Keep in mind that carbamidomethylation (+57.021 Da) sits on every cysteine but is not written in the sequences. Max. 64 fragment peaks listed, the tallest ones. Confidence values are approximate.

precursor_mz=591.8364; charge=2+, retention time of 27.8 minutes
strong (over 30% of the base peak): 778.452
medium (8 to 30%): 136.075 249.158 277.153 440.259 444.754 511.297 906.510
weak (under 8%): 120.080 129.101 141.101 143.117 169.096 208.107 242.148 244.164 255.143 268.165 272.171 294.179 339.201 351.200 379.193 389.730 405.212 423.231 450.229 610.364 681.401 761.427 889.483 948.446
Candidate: YLQPAVAPAPR - firm, 99%
PTMs: none | Molecular formula: C55H87N15O14 | Calculated monoisotopic mass: 1181.6557 Da | Explained intensity: 85% | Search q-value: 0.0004 | Protein: 26S proteasome non-ATPase regulatory subunit 5 (CELE_F35G12.12, Q20058) | Measured neutral mass: 1181.658 Da
Assignments:
- 136.075: imm(Y)
- 141.101: int PA-CO
- 169.096: int PA
- 242.148: int LQ
- 249.158: a2
- 255.143: y2-NH3
- 268.165: int PAV
- 272.171: y2
- 277.153: b2
- 339.201: int LQP
- 389.730: y8++
- 405.212: b3
- 423.231: y4-NH3
- 440.259: y4
- 511.297: y5
- 610.364: y6
- 681.401: y7
- 761.427: y8-NH3
- 778.452: y8
- 889.483: y9-NH3
- 906.510: y9

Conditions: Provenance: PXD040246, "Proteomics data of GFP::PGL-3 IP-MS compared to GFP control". The biological source of the sample is Caenorhabditis elegans. Conditions of this sample: material: embryos; treatment: heat stress (26 °C); extract: GFP-Trap immunoprecipitation. enzyme=trypsin. Fragmentation: HCD; instrument: Orbitrap Exploris 480.